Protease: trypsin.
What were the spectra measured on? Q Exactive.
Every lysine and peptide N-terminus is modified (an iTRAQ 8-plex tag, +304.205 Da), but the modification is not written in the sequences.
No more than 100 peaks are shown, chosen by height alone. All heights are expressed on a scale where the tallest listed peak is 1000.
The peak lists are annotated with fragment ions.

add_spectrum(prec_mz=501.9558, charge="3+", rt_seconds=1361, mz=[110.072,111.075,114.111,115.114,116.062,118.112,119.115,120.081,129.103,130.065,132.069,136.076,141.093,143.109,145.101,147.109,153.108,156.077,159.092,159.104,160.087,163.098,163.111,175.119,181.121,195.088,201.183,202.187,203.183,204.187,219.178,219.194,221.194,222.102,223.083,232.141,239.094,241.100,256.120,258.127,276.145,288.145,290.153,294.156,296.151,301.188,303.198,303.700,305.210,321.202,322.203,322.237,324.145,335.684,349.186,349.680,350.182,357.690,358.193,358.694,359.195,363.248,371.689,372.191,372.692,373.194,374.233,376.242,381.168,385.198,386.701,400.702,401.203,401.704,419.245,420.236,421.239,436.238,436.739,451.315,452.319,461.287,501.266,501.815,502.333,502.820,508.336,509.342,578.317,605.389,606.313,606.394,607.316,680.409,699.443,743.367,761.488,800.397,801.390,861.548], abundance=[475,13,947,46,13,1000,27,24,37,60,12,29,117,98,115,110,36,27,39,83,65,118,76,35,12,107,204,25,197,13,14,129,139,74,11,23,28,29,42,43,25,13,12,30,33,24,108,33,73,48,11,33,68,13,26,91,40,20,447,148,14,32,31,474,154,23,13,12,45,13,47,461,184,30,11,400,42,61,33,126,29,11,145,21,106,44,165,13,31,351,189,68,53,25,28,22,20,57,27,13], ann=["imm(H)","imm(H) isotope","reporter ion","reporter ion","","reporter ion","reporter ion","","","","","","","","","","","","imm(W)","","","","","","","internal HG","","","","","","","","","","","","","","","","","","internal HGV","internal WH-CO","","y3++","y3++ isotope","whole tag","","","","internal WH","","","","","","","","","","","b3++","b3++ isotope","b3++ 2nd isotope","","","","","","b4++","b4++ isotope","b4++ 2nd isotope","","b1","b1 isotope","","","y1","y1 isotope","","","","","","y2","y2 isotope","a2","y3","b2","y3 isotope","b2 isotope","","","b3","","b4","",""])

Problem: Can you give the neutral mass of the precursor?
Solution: It comes to 1502.846 Da, via (m/z − 1.00728) × 3.

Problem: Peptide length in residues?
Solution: Its length is 8 residues.

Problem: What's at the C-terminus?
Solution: K, lysine.

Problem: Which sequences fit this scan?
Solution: {"N[Deamidated]WHGVPGK": "confident"}